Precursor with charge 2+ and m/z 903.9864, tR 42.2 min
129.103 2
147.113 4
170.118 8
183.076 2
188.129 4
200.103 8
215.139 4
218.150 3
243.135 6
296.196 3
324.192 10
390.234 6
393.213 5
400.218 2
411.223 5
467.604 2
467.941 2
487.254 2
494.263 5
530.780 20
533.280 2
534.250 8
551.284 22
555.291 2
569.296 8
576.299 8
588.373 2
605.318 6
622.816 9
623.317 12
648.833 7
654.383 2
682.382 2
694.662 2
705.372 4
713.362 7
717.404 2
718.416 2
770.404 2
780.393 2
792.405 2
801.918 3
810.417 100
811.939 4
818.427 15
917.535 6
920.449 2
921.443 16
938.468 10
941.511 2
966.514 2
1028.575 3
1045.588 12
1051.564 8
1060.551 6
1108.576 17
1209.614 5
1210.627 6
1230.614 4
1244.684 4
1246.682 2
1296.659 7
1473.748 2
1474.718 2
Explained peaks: y1 +K (147.113); y2 +A (218.150); y4 +TA (390.234); y6 +GE (576.299); y7 +H (713.362); y8 +P (810.417); y9 +Q (938.468); y10 +I (1051.564); y11 +G (1108.576); y12 +T (1209.614); y12 2+ (605.318); y13 +S (1296.659); y13 2+ (648.833); y14 2+ +I (705.372); y1-H2O (129.103); y8-H2O (792.405); y9-H2O (920.449); y9-NH3 (921.443); b6-NH3 (682.382); TGIQ internal (400.218); y12 isotope (1210.627)
Shortlist:
1. (ac)-KQVISTGIQPHGETAAK	very high
Modifications: acetylation on the N-terminus; Molecular formula: C78H131N23O26; Error: -2.9 ppm; Bond coverage: 12 of 16; Protein: Zinc finger protein with KRAB and SCAN domains 8 (ZKSCAN8, Q15776); Protein positions: 272-288; Observed mass: 1805.958 Da

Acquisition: The sample derives from Homo sapiens. Tandem mass spectra were obtained by HCD.